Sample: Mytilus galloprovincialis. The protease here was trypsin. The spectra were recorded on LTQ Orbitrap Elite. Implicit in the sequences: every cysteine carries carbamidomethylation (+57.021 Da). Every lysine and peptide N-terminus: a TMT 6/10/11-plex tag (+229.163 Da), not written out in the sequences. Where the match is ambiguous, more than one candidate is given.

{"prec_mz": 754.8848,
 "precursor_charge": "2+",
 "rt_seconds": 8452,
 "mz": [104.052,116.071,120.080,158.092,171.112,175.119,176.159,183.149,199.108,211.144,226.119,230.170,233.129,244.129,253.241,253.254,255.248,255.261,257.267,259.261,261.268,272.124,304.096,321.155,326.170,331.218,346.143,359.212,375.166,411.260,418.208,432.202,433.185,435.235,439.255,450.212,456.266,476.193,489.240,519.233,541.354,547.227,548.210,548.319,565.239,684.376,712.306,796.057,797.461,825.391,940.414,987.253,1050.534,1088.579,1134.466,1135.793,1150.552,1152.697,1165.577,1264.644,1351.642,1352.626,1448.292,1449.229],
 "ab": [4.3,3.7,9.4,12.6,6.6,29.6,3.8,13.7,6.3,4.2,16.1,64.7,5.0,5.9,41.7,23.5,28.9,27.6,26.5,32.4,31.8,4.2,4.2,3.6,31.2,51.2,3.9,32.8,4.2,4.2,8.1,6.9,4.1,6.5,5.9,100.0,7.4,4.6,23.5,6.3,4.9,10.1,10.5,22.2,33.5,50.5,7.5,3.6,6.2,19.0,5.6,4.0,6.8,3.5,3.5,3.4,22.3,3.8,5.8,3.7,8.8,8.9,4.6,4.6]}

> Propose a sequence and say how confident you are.
* EPIDIFN(deam)GMSR: almost certain

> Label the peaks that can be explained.
y4 (450.212) | whole tag (230.170) | a1 (331.218) | b4 (684.376) | y5 (565.239) | b1 (359.212) | PID internal (326.170) | y1 (175.119) | y10 (1150.552) | y7 (825.391) | PI-CO internal (183.149) | y1-NH3 (158.092) | y5-NH3 (548.210) | y5-H2O (547.227) | imm(F) (120.080) | y6 (712.306) | b2 (456.266) | y4-H2O (432.202) | b5 (797.461) | PIDI internal (439.255) | y8 (940.414) | a3 (541.354) | imm(M) (104.052) | N(deam)GM internal (304.096) | PI internal (211.144) | y4-NH3 (433.185)